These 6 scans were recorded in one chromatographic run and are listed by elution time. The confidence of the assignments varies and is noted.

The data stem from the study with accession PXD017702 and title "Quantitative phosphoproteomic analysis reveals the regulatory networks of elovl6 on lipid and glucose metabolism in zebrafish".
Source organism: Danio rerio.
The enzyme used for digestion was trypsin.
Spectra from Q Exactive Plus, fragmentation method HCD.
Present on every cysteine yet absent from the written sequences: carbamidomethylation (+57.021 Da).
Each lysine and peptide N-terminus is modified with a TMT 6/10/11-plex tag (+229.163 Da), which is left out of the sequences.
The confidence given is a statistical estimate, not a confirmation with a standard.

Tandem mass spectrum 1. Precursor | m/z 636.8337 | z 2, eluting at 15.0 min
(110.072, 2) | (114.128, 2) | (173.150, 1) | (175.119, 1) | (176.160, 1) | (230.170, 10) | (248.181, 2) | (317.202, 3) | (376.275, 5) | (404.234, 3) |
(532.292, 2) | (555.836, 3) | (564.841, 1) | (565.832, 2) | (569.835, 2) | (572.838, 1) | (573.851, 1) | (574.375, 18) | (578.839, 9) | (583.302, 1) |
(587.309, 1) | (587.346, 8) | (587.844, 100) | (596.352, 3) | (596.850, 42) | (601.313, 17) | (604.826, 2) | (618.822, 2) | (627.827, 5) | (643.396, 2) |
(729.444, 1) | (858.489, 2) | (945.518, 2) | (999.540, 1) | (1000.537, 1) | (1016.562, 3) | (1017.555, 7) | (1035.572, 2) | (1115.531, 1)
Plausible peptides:
- SSQS[Phospho]PTK (prob. 55%)
- anything else (prob. 45%)
Annotation:
(110.072, 2) <unknown> | (114.128, 2) <unknown> | (173.150, 1) <unknown> | (175.119, 1) <unknown> | (176.160, 1) <unknown> | (230.170, 10) <intact tag> | (248.181, 2) <unknown> | (317.202, 3) <b1> | (376.275, 5) <y1> | (404.234, 3) <b2> |
(532.292, 2) <b3> | (555.836, 3) <unknown> | (564.841, 1) <unknown> | (565.832, 2) <unknown> | (569.835, 2) <unknown> | (572.838, 1) <unknown> | (573.851, 1) <unknown> | (574.375, 18) <y3> | (578.839, 9) <unknown> | (583.302, 1) <unknown> |
(587.309, 1) <unknown> | (587.346, 8) <unknown> | (587.844, 100) <precursor-H3PO4 2+> | (596.352, 3) <unknown> | (596.850, 42) <unknown> | (601.313, 17) <b4-H3PO4> | (604.826, 2) <unknown> | (618.822, 2) <unknown> | (627.827, 5) <precursor-H2O 2+> | (643.396, 2) <y4-H3PO4> |
(729.444, 1) <unknown> | (858.489, 2) <y6-H3PO4> | (945.518, 2) <unknown> | (999.540, 1) <unknown> | (1000.537, 1) <unknown> | (1016.562, 3) <unknown> | (1017.555, 7) <unknown> | (1035.572, 2) <unknown> | (1115.531, 1) <unknown>

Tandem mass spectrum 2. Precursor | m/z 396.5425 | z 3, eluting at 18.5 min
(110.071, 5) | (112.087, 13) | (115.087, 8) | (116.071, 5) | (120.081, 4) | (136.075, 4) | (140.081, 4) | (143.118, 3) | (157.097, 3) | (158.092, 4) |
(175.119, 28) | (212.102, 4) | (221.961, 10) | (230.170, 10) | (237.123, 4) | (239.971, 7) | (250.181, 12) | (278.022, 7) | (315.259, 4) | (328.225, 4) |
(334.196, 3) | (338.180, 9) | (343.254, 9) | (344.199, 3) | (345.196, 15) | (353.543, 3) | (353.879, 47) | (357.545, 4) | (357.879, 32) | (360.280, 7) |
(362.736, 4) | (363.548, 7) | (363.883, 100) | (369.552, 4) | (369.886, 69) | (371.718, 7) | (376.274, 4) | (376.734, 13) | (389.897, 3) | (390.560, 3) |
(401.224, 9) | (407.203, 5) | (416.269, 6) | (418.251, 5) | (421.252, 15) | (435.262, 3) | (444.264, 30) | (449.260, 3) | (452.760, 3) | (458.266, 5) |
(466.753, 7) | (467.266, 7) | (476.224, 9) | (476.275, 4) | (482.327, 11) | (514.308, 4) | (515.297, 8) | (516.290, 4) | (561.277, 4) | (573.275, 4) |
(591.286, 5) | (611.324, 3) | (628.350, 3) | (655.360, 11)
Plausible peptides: none found

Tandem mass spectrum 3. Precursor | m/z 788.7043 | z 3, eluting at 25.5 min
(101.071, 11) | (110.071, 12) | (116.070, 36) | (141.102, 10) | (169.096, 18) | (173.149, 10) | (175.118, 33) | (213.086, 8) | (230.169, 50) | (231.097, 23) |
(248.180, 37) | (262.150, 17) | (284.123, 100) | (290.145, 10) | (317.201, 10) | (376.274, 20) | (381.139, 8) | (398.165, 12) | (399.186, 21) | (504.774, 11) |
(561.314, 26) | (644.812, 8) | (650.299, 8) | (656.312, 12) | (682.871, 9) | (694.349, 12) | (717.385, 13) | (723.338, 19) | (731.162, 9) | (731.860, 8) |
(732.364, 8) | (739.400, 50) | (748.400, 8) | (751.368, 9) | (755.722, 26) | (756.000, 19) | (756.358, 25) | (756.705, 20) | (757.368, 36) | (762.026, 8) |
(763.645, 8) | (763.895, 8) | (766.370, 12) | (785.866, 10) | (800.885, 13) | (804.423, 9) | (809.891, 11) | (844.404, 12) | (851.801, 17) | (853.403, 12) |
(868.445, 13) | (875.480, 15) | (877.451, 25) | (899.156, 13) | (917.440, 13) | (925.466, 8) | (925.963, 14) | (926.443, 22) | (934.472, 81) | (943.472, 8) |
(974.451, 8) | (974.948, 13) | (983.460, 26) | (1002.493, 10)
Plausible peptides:
- SLSERHS[Phospho]ISVGSSSQNPADP (prob. 55%)
- SLS[Phospho]ERHSISVGSSSQNPADP (prob. 30%)
- anything else (prob. 15%)
Positional isomers that this scan does not fully resolve.
Source protein: polyribonucleotide nucleotidyltransferase (pnpt1, G5CTT5)
Annotation (top candidate):
(101.071, 11) <imm(Q)> | (110.071, 12) <imm(H)> | (116.070, 36) <y1> | (141.102, 10) <internal PA-CO> | (169.096, 18) <internal PA> | (173.149, 10) <unknown> | (175.118, 33) <unknown> | (213.086, 8) <y2-H2O> | (230.169, 50) <intact tag> | (231.097, 23) <y2> |
(248.180, 37) <unknown> | (262.150, 17) <unknown> | (284.123, 100) <y3-H2O> | (290.145, 10) <unknown> | (317.201, 10) <b1> | (376.274, 20) <unknown> | (381.139, 8) <unknown> | (398.165, 12) <internal NPAD> | (399.186, 21) <y4> | (504.774, 11) <b7-H3PO4 2+> |
(561.314, 26) <b8-H3PO4 2+> | (644.812, 8) <b9-H2O 2+> | (650.299, 8) <unknown> | (656.312, 12) <unknown> | (682.871, 9) <b11-H3PO4 2+> | (694.349, 12) <b10-H2O 2+> | (717.385, 13) <unknown> | (723.338, 19) <unknown> | (731.162, 9) <unknown> | (731.860, 8) <b11 2+> |
(732.364, 8) <b11 2+ 13C> | (739.400, 50) <unknown> | (748.400, 8) <unknown> | (751.368, 9) <unknown> | (755.722, 26) <unknown> | (756.000, 19) <unknown> | (756.358, 25) <unknown> | (756.705, 20) <unknown> | (757.368, 36) <unknown> | (762.026, 8) <unknown> |
(763.645, 8) <unknown> | (763.895, 8) <unknown> | (766.370, 12) <b12-H2O 2+> | (785.866, 10) <unknown> | (800.885, 13) <unknown> | (804.423, 9) <unknown> | (809.891, 11) <b13-H2O 2+> | (844.404, 12) <unknown> | (851.801, 17) <unknown> | (853.403, 12) <b14-H2O 2+> |
(868.445, 13) <unknown> | (875.480, 15) <unknown> | (877.451, 25) <b15-H3PO4 2+> | (899.156, 13) <unknown> | (917.440, 13) <b15-H2O 2+> | (925.466, 8) <unknown> | (925.963, 14) <unknown> | (926.443, 22) <b15 2+> | (934.472, 81) <b16-H3PO4 2+> | (943.472, 8) <unknown> |
(974.451, 8) <b16-H2O 2+> | (974.948, 13) <b16-NH3 2+> | (983.460, 26) <b16 2+> | (1002.493, 10) <unknown>

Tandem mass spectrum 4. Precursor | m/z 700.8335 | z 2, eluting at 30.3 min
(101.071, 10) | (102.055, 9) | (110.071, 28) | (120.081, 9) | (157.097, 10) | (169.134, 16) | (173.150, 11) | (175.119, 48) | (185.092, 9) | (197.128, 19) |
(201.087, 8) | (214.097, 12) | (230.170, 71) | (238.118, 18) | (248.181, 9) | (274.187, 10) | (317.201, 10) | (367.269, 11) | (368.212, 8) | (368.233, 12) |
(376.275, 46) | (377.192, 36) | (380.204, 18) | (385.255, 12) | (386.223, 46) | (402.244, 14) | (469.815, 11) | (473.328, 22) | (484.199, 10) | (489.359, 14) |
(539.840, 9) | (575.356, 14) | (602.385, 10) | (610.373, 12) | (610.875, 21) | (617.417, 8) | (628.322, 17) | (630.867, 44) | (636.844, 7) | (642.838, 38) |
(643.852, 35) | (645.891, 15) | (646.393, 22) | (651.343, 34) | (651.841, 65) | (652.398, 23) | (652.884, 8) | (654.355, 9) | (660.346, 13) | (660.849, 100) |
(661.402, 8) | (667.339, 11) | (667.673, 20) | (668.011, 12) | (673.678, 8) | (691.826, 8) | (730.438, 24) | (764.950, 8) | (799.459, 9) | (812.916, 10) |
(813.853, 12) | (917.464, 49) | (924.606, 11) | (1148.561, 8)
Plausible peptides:
- SS[Phospho]PCFQPIR (prob. 45%)
- anything else (prob. 55%)
Annotation:
(101.071, 10) <imm(Q)> | (102.055, 9) <unknown> | (110.071, 28) <unknown> | (120.081, 9) <imm(F)> | (157.097, 10) <unknown> | (169.134, 16) <unknown> | (173.150, 11) <unknown> | (175.119, 48) <y1> | (185.092, 9) <unknown> | (197.128, 19) <unknown> |
(201.087, 8) <unknown> | (214.097, 12) <unknown> | (230.170, 71) <intact tag> | (238.118, 18) <unknown> | (248.181, 9) <unknown> | (274.187, 10) <unknown> | (317.201, 10) <b1> | (367.269, 11) <unknown> | (368.212, 8) <unknown> | (368.233, 12) <y3-NH3> |
(376.275, 46) <unknown> | (377.192, 36) <unknown> | (380.204, 18) <unknown> | (385.255, 12) <y3> | (386.223, 46) <b2-H3PO4> | (402.244, 14) <unknown> | (469.815, 11) <unknown> | (473.328, 22) <unknown> | (484.199, 10) <b2> | (489.359, 14) <unknown> |
(539.840, 9) <unknown> | (575.356, 14) <unknown> | (602.385, 10) <unknown> | (610.373, 12) <unknown> | (610.875, 21) <unknown> | (617.417, 8) <unknown> | (628.322, 17) <unknown> | (630.867, 44) <unknown> | (636.844, 7) <unknown> | (642.838, 38) <unknown> |
(643.852, 35) <unknown> | (645.891, 15) <unknown> | (646.393, 22) <unknown> | (651.343, 34) <unknown> | (651.841, 65) <precursor-H3PO4 2+> | (652.398, 23) <unknown> | (652.884, 8) <unknown> | (654.355, 9) <unknown> | (660.346, 13) <unknown> | (660.849, 100) <unknown> |
(661.402, 8) <unknown> | (667.339, 11) <unknown> | (667.673, 20) <unknown> | (668.011, 12) <unknown> | (673.678, 8) <unknown> | (691.826, 8) <precursor-H2O 2+> | (730.438, 24) <unknown> | (764.950, 8) <unknown> | (799.459, 9) <unknown> | (812.916, 10) <unknown> |
(813.853, 12) <unknown> | (917.464, 49) <y7> | (924.606, 11) <unknown> | (1148.561, 8) <unknown>

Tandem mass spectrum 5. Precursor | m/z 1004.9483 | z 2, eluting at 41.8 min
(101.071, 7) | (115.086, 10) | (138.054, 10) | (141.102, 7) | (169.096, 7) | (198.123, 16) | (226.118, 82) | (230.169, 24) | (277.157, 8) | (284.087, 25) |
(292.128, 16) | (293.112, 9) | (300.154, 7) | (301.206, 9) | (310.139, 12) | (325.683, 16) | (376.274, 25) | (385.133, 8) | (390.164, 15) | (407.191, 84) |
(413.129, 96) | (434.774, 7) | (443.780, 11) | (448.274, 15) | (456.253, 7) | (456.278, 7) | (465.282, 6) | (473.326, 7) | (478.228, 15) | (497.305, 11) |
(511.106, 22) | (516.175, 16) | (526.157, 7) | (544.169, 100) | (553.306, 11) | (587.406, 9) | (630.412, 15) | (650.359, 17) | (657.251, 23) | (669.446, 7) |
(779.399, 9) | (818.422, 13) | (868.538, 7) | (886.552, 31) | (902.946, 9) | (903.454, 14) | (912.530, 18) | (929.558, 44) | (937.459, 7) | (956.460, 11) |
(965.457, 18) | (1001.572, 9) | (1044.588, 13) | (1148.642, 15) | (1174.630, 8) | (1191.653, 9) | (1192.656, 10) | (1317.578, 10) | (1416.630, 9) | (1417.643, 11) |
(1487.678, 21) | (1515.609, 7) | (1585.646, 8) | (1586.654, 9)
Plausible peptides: unidentified

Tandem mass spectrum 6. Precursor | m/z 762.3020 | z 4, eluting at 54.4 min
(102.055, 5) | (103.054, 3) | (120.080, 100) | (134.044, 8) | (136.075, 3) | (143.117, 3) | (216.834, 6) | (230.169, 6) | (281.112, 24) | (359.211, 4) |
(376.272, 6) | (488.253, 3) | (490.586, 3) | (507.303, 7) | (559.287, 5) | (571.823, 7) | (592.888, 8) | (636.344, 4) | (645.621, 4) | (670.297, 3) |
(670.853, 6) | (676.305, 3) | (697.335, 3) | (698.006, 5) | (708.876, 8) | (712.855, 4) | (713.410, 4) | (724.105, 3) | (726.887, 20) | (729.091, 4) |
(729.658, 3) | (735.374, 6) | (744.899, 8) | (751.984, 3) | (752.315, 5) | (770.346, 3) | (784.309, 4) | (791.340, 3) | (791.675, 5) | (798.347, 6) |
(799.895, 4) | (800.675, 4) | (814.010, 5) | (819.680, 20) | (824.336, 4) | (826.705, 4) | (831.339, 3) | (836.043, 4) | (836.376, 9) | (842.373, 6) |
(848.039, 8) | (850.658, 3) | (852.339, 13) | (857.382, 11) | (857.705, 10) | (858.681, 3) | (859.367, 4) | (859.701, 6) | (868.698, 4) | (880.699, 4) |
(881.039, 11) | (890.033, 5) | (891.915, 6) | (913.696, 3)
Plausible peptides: none found